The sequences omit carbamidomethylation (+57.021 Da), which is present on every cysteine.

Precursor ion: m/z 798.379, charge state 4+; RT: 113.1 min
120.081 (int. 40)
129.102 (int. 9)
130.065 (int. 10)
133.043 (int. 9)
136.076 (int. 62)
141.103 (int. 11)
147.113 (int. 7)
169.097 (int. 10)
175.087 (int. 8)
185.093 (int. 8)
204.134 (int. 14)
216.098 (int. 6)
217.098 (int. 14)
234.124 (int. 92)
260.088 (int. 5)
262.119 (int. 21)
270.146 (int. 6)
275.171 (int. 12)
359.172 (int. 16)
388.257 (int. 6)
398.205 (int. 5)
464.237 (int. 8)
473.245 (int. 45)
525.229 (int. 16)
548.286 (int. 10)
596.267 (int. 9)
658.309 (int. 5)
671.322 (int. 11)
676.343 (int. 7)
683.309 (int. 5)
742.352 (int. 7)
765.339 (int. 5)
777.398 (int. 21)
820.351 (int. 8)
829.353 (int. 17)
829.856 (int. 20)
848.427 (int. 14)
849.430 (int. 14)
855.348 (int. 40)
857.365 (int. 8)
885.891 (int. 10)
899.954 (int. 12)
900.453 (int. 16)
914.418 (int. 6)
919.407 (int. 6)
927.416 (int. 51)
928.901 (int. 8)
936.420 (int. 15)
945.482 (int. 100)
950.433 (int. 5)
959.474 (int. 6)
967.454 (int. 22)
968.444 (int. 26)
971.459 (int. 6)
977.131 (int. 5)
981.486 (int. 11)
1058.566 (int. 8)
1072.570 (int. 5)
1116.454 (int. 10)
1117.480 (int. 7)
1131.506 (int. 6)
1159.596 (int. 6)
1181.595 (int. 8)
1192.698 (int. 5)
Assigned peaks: nothing assigned
Call: unidentified
Observed mass: 3189.487 Da

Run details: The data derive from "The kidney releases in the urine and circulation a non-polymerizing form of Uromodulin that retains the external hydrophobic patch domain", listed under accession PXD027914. Species of origin: Homo sapiens. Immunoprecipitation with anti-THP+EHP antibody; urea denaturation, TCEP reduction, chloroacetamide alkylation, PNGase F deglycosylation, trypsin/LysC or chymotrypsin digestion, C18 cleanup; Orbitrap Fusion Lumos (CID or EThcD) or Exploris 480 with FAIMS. Sample conditions: material: urine; method: Orbitrap Exploris 480, FAIMS 3 compensation voltages, 180 min gradient. The enzyme used for digestion was trypsin. Acquired with HCD fragmentation.